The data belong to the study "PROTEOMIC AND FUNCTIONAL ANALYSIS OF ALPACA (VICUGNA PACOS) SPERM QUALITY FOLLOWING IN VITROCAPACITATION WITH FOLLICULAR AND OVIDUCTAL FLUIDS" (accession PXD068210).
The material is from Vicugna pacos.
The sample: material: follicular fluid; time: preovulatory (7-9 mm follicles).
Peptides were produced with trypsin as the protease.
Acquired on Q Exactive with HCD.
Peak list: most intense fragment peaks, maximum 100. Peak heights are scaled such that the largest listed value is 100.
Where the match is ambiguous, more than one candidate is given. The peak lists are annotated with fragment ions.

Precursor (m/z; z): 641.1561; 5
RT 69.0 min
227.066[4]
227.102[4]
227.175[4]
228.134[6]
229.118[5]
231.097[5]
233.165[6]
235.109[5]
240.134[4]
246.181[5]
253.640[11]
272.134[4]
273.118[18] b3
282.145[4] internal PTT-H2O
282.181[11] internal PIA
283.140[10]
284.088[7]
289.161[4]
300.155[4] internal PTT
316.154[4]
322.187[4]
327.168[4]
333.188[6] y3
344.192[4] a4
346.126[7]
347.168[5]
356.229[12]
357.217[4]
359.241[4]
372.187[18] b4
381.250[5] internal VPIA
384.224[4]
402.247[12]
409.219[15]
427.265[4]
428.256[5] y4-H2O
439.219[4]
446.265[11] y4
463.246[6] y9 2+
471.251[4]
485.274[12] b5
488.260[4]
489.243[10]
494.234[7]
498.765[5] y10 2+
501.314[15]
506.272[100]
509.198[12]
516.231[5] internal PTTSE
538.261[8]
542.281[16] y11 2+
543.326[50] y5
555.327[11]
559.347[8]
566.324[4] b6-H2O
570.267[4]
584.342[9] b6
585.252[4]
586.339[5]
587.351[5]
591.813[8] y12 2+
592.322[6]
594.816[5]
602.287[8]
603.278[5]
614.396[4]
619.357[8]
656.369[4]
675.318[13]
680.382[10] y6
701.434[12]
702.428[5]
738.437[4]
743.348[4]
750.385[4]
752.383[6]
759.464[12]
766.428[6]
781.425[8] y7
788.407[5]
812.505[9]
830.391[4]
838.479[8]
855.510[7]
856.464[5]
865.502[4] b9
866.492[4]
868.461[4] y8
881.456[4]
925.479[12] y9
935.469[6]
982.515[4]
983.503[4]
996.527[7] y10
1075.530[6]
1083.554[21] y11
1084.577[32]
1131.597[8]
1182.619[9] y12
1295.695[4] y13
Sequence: SGQVIVPIAVSPTTSEVQLLVSAGSTHPITGR - 99%
Chemical formula: C140H237N39O46 | Intensity explained: 33% | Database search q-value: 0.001 | Source protein: Complement C4-A (C4A, A0ABM5BYE7) | Species: Vicugna pacos | Order taken from the database: S1-Q3, P7-A9, V10-L19, T30-R32